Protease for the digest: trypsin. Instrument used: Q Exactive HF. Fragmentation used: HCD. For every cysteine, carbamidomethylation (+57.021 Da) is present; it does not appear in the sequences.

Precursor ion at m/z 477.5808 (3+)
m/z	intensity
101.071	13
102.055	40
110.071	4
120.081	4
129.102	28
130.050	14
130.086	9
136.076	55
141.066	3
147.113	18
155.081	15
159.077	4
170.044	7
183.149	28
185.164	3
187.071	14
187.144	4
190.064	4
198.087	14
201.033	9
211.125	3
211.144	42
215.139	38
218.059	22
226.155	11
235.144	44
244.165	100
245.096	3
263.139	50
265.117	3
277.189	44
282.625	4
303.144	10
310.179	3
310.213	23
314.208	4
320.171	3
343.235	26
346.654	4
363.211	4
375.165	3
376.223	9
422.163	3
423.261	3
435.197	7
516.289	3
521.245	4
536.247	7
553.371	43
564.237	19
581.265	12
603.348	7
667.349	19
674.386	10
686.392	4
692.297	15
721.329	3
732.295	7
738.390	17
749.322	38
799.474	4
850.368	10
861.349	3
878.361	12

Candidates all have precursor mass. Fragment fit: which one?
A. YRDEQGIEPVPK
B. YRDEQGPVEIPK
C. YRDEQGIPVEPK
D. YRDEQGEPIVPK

Option D. The number of matched b and y ions is 11 for A, 10 for B, 10 for C and 14 for D.

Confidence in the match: 99%
Identified fragments: 147.113 y(1); 244.165 y(2); 343.235 y(3); 553.371 y(5); 277.189 y(5)^2; 320.171 b(2); 435.197 b(3); 564.237 b(4); 282.625 b(4)^2; 692.297 b(5); 346.654 b(5)^2; 749.322 b(6); 375.165 b(6)^2; 878.361 b(7); 129.102 y(1)-H2O; 130.086 y(1)-NH3; 226.155 y(2)-H2O; 303.144 b(2)-NH3; 732.295 b(6)-NH3; 536.247 b(9)-NH3^2; 721.329 a(6); 850.368 a(7); 159.077 internal GE-CO; 183.149 internal PI-CO; 187.071 internal GE; 211.144 internal PI; 310.213 internal PIV; 101.071 imm Q; 102.055 imm E; 136.076 imm Y